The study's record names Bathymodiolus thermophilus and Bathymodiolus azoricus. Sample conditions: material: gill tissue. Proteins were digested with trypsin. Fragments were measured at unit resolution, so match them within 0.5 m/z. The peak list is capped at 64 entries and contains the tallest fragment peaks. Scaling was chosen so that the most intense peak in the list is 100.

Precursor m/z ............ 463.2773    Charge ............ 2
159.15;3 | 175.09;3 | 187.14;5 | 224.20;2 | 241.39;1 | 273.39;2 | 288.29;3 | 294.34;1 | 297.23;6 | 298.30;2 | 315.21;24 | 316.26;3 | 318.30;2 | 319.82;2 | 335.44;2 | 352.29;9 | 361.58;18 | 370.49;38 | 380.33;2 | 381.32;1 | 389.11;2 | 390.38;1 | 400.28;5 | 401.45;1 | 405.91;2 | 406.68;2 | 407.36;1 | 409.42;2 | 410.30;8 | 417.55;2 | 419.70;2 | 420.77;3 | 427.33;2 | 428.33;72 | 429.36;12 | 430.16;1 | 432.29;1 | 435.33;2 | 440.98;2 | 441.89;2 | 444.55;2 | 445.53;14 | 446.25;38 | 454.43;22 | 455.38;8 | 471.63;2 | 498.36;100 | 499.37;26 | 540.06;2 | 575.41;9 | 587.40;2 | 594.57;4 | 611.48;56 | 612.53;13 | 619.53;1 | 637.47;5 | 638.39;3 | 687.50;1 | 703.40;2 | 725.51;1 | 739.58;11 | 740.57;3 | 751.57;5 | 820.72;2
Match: DAQLPIIR, 99%
Chemical formula: C41H72N12O12; Monoisotopic mass: 924.5393 Da; Matched intensity: 72%; Backbone bonds with an ion: 6 of 7; Measured neutral mass: 924.540 Da
Annotation: 175.09 [y1], 288.29 [y2], 498.36 [y4], 611.48 [y5], 739.58 [y6], 370.49 [y6^2], 405.91 [y7^2], 187.14 [b2], 315.21 [b3], 428.33 [b4], 638.39 [b6], 751.57 [b7], 297.23 [b3-H2O], 410.30 [b4-H2O], 159.15 [a2], 400.28 [a4], 454.43 [precursor-H2O^2], 429.36 [b4 isotope], 499.37 [y4 isotope], 612.53 [y5 isotope], 740.57 [y6 isotope]